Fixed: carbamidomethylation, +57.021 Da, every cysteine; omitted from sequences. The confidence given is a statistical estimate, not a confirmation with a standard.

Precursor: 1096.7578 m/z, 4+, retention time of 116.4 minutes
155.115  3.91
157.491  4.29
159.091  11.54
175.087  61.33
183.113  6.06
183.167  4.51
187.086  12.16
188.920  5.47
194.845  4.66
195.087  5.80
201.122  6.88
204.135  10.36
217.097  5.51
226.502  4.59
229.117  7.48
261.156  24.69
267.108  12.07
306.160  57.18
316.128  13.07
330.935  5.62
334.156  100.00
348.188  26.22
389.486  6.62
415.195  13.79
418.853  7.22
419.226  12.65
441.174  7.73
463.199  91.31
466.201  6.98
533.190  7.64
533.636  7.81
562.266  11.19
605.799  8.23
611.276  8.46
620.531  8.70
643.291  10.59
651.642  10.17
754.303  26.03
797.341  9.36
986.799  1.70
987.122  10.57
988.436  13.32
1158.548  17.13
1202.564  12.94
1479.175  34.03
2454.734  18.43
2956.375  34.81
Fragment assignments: 204.135 (y2 +GK), 261.156 (y3 +G), 348.188 (y4 +S), 419.226 (y5 +A), 988.436 (y9), 2956.375 (y27), 334.156 (b2 +FW), 463.199 (b3 +E), 562.266 (b4 +V), 306.160 (a2), 183.113 (IS-H2O internal), 195.087 (HG internal), 201.122 (IS internal), 229.117 (EV internal), 267.108 (EH internal), 316.128 (WE internal), 415.195 (WEV internal), 159.091 (imm W)
Match: FWEVISDEHGIDPTGSYHGDSDLQLDRINVYYNEASGGK
Est. probability: 0.60
Neutral mass: 4383.002 Da

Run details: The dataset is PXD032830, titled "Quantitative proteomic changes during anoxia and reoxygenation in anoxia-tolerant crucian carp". Recorded for this sample: organism: Carassius carassius. enzyme=trypsin. Recorded on Q Exactive.